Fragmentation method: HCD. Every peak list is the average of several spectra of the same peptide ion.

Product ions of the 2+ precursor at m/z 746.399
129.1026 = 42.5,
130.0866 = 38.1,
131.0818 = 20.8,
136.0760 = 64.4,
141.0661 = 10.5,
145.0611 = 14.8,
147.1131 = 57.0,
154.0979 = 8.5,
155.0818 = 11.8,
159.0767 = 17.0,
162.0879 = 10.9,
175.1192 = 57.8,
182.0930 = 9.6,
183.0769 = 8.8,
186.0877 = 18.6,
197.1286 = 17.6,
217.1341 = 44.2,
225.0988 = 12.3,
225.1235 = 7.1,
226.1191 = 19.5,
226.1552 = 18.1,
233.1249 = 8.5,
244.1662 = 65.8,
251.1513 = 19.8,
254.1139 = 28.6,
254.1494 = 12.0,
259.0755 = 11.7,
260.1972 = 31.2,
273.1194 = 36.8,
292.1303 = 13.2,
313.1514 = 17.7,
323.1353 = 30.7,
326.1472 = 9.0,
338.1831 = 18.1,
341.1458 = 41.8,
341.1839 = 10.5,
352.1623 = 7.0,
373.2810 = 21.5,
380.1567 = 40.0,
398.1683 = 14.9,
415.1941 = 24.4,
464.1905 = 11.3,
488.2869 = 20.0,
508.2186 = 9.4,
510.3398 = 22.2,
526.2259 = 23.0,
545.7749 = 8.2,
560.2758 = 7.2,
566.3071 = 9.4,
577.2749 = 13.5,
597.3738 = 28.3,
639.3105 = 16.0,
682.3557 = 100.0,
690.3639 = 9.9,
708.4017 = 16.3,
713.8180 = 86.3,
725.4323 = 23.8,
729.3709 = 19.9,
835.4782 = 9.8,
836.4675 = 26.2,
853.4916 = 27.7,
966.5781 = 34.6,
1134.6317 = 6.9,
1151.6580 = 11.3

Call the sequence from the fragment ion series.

The precursor at m/z 746.399, charge 2+, has a neutral mass of 1490.783 Da.

The y series is read from the C-terminus and starts from water plus a proton (19.018):
y1 147.1131: +128.0953 = K
y2 260.1972: +113.0841 = L/I
y3 373.2810: +113.0838 = L/I
y4 510.3398: +137.0588 = H
y5 597.3738: +87.0340 = S
y6 725.4323: +128.0585 = Q
y7 853.4916: +128.0593 = Q
y8 966.5781: +113.0865 = L/I
y10 1151.6580: +185.0799 = maybe A + N, or G + Q; order not shown
End of the y ladder to MH+: 340.13 = an unassigned stretch

b ions in order from the N-terminus, measured from a proton (1.007):
b? 183.0769: +182.0696 = an unassigned stretch
b? 254.1139: +71.0370 = A
b? 341.1458: +87.0319 = S
b? 398.1683: +57.0225 = G
b? 526.2259: +128.0576 = Q
b? 639.3105: +113.0846 = L/I

The steps fix [gap 182.0696]ASGQLQQSHLLK, where a mass stands for residues that they leave open. L is written for L/I.

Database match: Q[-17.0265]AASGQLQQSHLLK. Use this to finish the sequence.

- Q[-17.0265]A: calculated 182.069, observed 182.0696
The peptide's calculated mass is 1490.784 Da.

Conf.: 99%
Fragment annotation: 129.1026 (y1-H2O), 130.0866 (y1-NH3), 131.0818 (internal AS-CO), 141.0661 (internal AS-H2O), 145.0611 (internal SG), 147.1131 (y1), 155.0818 (a2), 159.0767 (internal AS), 183.0769 (b2), 186.0877 (internal GQ), 225.0988 (internal SH), 226.1191 (a3), 251.1513 (internal HL), 254.1139 (b3), 260.1972 (y2), 273.1194 (internal SGQ), 313.1514 (a4), 323.1353 (b4-H2O), 338.1831 (internal SHL), 341.1458 (b4), 373.2810 (y3), 380.1567 (b5-H2O), 398.1683 (b5), 508.2186 (b6-H2O), 510.3398 (y4), 526.2259 (b6), 597.3738 (y5), 639.3105 (b7), 708.4017 (y6-NH3), 725.4323 (y6), 835.4782 (y7-H2O), 836.4675 (y7-NH3), 853.4916 (y7), 966.5781 (y8), 1134.6317 (y10-NH3), 1151.6580 (y10)